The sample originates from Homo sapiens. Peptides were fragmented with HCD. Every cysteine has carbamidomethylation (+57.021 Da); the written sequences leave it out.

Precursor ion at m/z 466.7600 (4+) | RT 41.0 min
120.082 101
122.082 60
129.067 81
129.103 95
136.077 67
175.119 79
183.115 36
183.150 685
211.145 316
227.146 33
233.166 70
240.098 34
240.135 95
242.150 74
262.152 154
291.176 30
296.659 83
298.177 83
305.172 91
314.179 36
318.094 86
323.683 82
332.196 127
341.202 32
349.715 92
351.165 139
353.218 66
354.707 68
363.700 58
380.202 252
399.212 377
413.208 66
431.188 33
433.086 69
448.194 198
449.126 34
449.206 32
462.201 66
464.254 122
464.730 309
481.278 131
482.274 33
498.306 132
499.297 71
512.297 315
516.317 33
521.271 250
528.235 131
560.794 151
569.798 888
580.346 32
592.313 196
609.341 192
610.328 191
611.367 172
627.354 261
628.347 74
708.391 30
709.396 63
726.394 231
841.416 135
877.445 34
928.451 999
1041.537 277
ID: KKLQ[Deamidated]QVPLSDDVIHSR
Assignment confidence: 40%
Lower-ranked matches: KKLQQ[Deamidated]VPLSDDVIHSR, 40%; KKLQQVPLSDDVIHSR via the M+1 peak, 10%
Taxon: Homo sapiens | Observed mass: 1863.011 Da
Peak labels for the first candidate:
129.10,b2++
175.12,y1+
183.15,PL-CO internal
211.15,PL internal
262.15,y2+
298.18,PLS internal
318.09,SDD internal
363.70,y6++
380.20,y10+++
399.21,y3+
413.21,PLSD internal
464.73,y8++
512.30,y4+
521.27,y9++
528.24,PLSDD internal
560.79,y10-H2O++
569.80,y10++
610.33,y11-H2O++
611.37,y5+
726.39,y6+
841.42,y7+
928.45,y8+
1041.54,y9+